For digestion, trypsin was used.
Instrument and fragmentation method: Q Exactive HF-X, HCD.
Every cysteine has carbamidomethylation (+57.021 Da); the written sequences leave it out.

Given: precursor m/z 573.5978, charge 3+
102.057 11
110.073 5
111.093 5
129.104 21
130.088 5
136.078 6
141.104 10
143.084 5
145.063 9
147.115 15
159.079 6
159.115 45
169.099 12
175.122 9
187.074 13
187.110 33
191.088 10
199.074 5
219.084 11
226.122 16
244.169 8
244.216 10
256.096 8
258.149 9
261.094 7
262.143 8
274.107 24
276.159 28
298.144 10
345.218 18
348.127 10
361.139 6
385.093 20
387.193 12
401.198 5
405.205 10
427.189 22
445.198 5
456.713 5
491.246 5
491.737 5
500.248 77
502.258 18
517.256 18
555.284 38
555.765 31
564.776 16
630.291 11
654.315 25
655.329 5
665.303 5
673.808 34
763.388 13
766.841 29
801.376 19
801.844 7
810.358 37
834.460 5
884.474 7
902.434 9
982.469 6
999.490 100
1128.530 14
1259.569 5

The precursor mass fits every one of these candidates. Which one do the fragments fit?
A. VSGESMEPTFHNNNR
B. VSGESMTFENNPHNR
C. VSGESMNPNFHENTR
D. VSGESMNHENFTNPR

Candidate A. A count of matched b and y ions gives 14 for A, 9 for B, 8 for C and 8 for D.

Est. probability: 99%
Peak annotations:
102.057 imm. E
110.073 imm. H
145.063 int SG
159.079 int GE-28
159.115 a2
169.099 b2-18
175.122 y1
187.074 int GE
187.110 b2
191.088 int SM-28
219.084 int SM
226.122 b3-18
256.096 int SGE-18
261.094 int ME
274.107 int SGE
348.127 int ESM
361.139 int SGES
401.198 y6(2+)
491.246 y8-18(2+)
491.737 y8-17(2+)
500.248 y8(2+)
517.256 y4
555.765 y9-18(2+)
564.776 y9(2+)
630.291 y10(2+)
654.315 y5
673.808 y11(2+)
766.841 y13(2+)
801.844 y14-17(2+)
810.358 y14(2+)
902.434 y7
982.469 y8-17
999.490 y8
1128.530 y9
1259.569 y10